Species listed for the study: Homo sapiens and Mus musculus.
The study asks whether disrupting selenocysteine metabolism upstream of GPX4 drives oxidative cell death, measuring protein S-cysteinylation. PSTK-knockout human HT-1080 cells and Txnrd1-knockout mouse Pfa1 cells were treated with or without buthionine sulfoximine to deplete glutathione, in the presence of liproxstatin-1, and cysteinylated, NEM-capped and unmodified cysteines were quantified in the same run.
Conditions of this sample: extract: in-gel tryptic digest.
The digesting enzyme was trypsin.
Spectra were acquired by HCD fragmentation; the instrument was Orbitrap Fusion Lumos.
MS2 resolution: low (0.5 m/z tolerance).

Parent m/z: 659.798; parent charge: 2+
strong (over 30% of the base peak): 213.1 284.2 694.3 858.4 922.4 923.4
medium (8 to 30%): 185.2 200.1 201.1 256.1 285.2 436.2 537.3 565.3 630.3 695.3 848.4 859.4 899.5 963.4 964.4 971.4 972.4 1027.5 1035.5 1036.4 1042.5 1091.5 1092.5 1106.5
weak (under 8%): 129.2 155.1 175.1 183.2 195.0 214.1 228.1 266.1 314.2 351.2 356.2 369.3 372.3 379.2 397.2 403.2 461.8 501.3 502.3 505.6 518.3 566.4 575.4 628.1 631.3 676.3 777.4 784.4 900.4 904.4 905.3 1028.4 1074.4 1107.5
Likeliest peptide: NLQDAM[Oxidation]QVC[Nethylmaleimide]R [0.90]
Modifications: oxidation on M6 and N-ethylmaleimide on C9 | Formula: C52H87N17O19S2 | Calculated mass: 1317.5806 Da | Bonds covered: 7 of 9 | Neutral mass: 1317.581 Da
Fragment annotation: 175.1 = y1+, 200.1 = a2+, 228.1 = b2+, 356.2 = b3+, 403.2 = y2+, 537.3 = y8-H2O++, 630.3 = y4+, 631.3 = y4+ 13C, 777.4 = y5+, 848.4 = y6+, 899.5 = b8-NH3+, 900.4 = b8-NH3+ 13C, 963.4 = y7+, 964.4 = y7+ 13C, 1074.4 = y8-NH3+, 1091.5 = y8+, 1092.5 = y8+ 13C